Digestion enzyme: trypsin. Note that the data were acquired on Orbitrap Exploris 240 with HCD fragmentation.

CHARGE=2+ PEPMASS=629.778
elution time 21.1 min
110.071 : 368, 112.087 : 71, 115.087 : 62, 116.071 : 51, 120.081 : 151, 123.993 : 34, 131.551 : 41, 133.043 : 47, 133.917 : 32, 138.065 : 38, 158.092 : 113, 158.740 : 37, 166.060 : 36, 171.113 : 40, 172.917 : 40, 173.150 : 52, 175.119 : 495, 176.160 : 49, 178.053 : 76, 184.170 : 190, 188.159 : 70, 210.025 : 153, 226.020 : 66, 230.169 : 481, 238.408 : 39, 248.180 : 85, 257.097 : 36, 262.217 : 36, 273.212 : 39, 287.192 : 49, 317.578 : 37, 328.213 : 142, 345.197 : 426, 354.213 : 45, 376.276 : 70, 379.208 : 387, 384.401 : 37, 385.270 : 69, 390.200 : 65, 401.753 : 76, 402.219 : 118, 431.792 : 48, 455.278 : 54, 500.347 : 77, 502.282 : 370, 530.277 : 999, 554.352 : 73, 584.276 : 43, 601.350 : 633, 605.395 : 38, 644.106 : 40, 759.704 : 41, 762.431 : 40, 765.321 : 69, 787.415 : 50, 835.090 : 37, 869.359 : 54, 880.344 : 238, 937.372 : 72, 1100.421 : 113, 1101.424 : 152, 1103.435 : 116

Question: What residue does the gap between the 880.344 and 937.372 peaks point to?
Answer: The peaks are 57.028 apart, matching glycine (G) with residue mass 57.021.

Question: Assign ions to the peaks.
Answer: y1 = 175.119; y3 = 379.208; y7 = 869.359; b1 = 390.200; b4 = 765.321; b5 = 880.344; b6 = 937.372; y1-NH3 = 158.092; immonium R-NH3 = 112.087; immonium F = 120.081; immonium C(cam) = 133.043; cleaved tag = 230.169

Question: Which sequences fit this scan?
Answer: (+229.16)-C(+57.02)SC(+57.02)QDGFR
Assignment confidence: high

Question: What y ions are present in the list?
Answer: y1, y3 and y7.

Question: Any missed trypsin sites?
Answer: None were missed.